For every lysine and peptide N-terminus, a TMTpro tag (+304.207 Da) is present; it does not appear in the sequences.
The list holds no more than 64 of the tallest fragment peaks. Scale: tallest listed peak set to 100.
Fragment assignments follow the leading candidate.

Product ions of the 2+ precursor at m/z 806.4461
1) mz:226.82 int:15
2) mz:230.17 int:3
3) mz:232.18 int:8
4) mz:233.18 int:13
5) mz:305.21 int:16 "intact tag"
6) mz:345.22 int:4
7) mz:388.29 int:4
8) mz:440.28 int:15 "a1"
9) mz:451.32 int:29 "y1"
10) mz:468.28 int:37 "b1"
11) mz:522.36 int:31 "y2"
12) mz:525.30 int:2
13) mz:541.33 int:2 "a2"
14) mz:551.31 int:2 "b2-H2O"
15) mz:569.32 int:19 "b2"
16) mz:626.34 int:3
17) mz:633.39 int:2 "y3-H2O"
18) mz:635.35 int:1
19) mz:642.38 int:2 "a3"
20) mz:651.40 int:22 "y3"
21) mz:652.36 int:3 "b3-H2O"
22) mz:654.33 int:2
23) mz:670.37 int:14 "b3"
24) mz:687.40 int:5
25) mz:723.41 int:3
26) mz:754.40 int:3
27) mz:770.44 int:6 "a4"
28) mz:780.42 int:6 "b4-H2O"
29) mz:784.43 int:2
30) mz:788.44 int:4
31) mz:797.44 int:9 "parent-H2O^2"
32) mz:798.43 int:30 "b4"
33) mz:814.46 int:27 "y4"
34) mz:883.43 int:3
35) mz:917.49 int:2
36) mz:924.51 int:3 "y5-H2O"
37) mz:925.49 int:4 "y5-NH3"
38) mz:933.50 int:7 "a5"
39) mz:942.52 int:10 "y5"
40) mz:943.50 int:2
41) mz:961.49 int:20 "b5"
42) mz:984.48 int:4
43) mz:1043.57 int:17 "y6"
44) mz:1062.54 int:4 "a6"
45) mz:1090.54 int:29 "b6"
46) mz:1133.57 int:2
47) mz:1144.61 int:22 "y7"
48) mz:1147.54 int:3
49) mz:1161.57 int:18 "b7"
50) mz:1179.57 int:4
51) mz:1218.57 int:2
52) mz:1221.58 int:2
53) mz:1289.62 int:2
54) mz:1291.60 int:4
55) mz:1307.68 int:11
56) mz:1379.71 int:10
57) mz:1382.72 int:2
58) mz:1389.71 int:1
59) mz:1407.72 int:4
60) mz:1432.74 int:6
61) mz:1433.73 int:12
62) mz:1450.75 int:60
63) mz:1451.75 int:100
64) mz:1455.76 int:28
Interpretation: YTTQYEAK
Confidence: very high, 99%
Modified residues: only the fixed ones
Monoisotopic mass: 1610.8801 Da
Mass error: -1.5 ppm
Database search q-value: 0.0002

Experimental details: The peptides result from digestion with trypsin. Measurements were performed with Orbitrap Fusion Lumos as the instrument.